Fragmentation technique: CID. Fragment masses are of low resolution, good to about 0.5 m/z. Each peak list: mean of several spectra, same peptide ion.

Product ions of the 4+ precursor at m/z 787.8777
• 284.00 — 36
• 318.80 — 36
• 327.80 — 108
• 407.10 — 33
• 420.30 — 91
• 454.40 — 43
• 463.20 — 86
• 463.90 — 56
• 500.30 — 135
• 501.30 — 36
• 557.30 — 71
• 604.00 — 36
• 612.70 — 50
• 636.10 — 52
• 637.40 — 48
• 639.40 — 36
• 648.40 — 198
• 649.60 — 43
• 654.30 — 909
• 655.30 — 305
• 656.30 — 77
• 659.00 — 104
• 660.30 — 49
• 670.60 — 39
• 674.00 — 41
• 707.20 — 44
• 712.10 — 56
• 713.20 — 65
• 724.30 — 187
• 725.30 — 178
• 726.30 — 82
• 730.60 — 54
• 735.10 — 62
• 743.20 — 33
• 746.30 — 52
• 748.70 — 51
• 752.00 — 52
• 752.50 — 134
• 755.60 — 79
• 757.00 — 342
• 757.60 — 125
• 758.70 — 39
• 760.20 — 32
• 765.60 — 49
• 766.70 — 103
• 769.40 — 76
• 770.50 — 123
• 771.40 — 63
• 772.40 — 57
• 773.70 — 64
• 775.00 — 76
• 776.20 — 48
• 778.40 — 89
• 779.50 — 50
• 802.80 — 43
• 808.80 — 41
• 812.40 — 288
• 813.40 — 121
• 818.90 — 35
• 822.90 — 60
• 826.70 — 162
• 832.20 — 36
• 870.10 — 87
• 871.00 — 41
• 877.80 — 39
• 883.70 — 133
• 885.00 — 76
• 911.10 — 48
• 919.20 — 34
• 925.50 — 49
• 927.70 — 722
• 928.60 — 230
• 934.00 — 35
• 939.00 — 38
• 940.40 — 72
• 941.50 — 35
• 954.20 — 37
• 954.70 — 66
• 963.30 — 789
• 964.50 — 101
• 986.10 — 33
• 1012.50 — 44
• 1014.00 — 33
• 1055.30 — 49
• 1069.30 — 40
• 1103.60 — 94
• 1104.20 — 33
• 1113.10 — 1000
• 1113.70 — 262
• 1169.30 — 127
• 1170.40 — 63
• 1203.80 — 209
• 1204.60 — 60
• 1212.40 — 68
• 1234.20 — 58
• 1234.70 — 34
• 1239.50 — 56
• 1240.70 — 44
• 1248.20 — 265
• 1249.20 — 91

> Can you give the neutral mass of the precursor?
Neutral mass: 3147.482 Da; formula: (m/z − 1.00728) × 4.

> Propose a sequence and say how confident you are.
IRDDGVVQEEQSRPEDAPSDLSAPHSSAR (99%)

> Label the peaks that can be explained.
327.80 is y6++ | 420.30 is y4 | 463.20 is y9++ | 500.30 is b4 | 501.30 is b4 13C | 648.40 is y13++ | 654.30 is y6 | 655.30 is y6 13C | 757.00 is b13++ | 770.50 is y15++ | 812.40 is y8 | 813.40 is y8 13C | 818.90 is y16++ | 870.10 is b15++ | 883.70 is b8 or y25+++ | 925.50 is y9 | 927.70 is b16++ | 963.30 is b17++ | 1012.50 is b9 | 1103.60 is b20-H2O++ | 1169.30 is b21++ | 1203.80 is b22-H2O++ | 1248.20 is b23++

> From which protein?
Serine/threonine-protein phosphatase 4 regulatory subunit 1 (Ppp4r1, Q8VI02), residues 345 to 373.

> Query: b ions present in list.
b4, b9, b13, b15, b16, b17, b21 and b23.